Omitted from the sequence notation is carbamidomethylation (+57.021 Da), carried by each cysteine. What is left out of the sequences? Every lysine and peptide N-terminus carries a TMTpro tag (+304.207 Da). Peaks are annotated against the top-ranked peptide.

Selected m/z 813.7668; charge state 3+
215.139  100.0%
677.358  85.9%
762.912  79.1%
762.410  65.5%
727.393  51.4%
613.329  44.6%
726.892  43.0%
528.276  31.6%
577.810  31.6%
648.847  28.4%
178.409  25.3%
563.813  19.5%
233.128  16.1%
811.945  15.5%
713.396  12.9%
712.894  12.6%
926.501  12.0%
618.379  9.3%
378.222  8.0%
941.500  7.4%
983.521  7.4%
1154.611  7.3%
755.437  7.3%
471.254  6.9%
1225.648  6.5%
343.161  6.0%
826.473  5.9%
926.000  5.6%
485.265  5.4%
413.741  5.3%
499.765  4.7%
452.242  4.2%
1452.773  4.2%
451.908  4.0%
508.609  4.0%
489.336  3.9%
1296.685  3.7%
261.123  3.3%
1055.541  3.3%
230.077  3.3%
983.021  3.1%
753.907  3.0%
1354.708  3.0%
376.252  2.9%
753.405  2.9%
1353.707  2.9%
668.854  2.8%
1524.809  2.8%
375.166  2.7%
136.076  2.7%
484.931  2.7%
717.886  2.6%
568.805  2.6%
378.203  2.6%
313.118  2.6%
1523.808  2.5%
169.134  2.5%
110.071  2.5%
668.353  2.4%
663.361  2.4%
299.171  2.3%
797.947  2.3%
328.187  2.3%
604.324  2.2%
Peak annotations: 215.139 is y2; 378.203 is y3; 376.252 is b1; 489.336 is b2; 618.379 is b3; 755.437 is b4; 378.222 is b4²⁺; 826.473 is b5; 413.741 is b5²⁺; 941.500 is b6; 471.254 is b6²⁺; 499.765 is b7²⁺; 1055.541 is b8; 528.276 is b8²⁺; 1154.611 is b9; 577.810 is b9²⁺; 1225.648 is b10; 613.329 is b10²⁺; 1296.685 is b11; 648.847 is b11²⁺; 1353.707 is b12; 677.358 is b12²⁺; 1452.773 is b13; 726.892 is b13²⁺; 1523.808 is b14; 762.410 is b14²⁺; 811.945 is b15²⁺; 926.000 is b17²⁺; 983.021 is b18²⁺; 568.805 is b9-H2O²⁺; 604.324 is b10-H2O²⁺; 668.353 is b12-H2O²⁺; 717.886 is b13-H2O²⁺; 753.405 is b14-H2O²⁺; 230.077 is internal DN; 233.128 is internal PY-CO; 261.123 is internal PY; 299.171 is internal GVAA; 328.187 is internal VLD; 343.161 is internal LDN; 375.166 is internal NPY; 110.071 is imm(H); 136.076 is imm(Y); 668.854 is b12-H2O²⁺+i; 727.393 is b13²⁺+i; 753.907 is b14-H2O²⁺+i; 762.912 is b14²⁺+i; 926.501 is b17²⁺+i; 1354.708 is b12+i; 1524.809 is b14+i
Putative peptide: AIEHADGGVAAGVAVLDNPYPV
Chance of being right: 99%
Could also be: none
Mods: only the fixed ones
Elemental formula: C103[13C]7H172N26[15N]2O34
Bond coverage: 19 of 21
From protein: Glutathione synthetase (GSS, P48637)
Residues: 453-474
Measured neutral mass: 2438.279 Da

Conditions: The sample comes from Homo sapiens. Peptides were produced with trypsin as the protease. The measurements used Orbitrap Fusion Lumos as the mass spectrometer and HCD for fragmentation.